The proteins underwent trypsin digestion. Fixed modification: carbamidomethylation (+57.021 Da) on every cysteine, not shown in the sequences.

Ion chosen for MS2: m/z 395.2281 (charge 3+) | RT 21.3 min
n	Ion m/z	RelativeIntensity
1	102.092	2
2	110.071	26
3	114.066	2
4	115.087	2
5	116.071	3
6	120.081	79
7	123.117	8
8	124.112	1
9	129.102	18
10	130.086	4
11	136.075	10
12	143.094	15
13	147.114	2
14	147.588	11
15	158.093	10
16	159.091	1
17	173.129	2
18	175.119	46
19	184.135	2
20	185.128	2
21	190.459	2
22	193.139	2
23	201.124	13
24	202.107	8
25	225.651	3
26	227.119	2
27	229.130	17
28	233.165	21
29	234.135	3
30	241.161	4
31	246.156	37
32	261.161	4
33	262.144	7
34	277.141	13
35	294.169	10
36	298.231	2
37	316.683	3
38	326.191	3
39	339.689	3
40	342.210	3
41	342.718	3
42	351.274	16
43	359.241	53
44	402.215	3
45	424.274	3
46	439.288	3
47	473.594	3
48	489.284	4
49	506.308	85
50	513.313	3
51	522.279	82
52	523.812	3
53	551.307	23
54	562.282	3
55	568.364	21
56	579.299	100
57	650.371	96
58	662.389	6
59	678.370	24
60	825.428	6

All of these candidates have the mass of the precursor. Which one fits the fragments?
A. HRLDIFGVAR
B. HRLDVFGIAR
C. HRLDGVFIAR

The answer is C.

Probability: 0.99
Matched peaks:
- 110.07: H immonium
- 120.08: F immonium
- 147.59: b2++
- 158.09: y1-NH3
- 175.12: y1
- 185.13: internal IA
- 229.13: y2-NH3
- 233.17: internal FI-CO
- 246.16: y2
- 261.16: internal FI
- 277.14: b2-NH3
- 294.17: b2
- 339.69: b6++
- 342.21: y3-NH3
- 359.24: y3
- 489.28: y4-NH3
- 506.31: y4
- 522.28: b4
- 523.81: y9++
- 551.31: a5
- 562.28: b5-NH3
- 579.30: b5
- 650.37: a6
- 662.39: y6
- 678.37: b6
- 825.43: b7